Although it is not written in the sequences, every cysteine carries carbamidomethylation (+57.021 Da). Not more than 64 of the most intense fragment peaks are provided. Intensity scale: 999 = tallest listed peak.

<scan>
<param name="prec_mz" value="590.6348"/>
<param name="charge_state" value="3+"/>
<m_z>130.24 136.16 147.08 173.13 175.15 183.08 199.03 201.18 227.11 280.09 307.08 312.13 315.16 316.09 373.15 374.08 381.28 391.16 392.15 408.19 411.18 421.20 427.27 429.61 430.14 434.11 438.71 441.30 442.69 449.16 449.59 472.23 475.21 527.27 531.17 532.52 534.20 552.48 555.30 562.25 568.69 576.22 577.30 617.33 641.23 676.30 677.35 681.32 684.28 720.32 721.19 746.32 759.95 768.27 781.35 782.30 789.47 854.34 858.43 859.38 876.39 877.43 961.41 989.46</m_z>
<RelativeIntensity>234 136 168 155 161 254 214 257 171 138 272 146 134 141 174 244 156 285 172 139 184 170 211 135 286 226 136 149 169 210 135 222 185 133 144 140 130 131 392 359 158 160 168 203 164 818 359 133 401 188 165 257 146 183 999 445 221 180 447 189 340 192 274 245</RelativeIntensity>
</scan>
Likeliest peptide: RYEINISLPEFTCK - 0.99
Error: +0.4 ppm; Intensity explained: 47%; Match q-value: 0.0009
Fragment annotation: immonium Y at 136.16; y1 at 147.08; y2 at 307.08; y3-NH3 or y6 2+ at 391.16; y3 at 408.19; a3 at 421.20; b7 2+ or y7-H2O 2+ at 438.71; b3 at 449.16; y4 at 555.30; b4 at 562.25; b5 at 676.30; b5 M+1 at 677.35; y5 at 684.28; y6 at 781.35; y6 M+1 at 782.30; b6 at 789.47; b7-H2O at 858.43; b7-H2O M+1 at 859.38; b7 at 876.39; b7 M+1 at 877.43; b8 at 989.46

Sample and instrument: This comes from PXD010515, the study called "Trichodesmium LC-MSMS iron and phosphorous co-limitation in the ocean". Species of origin: Trichodesmium erythraeum IMS101. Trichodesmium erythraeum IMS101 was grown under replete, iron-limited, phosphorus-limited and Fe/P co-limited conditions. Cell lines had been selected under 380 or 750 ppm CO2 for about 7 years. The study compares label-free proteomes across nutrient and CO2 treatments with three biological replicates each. Sample details: strain: IMS101. Digestion protease: trypsin. MS/MS acquired on Orbitrap Fusion. The fragment scans are low resolution (about ±0.5 m/z).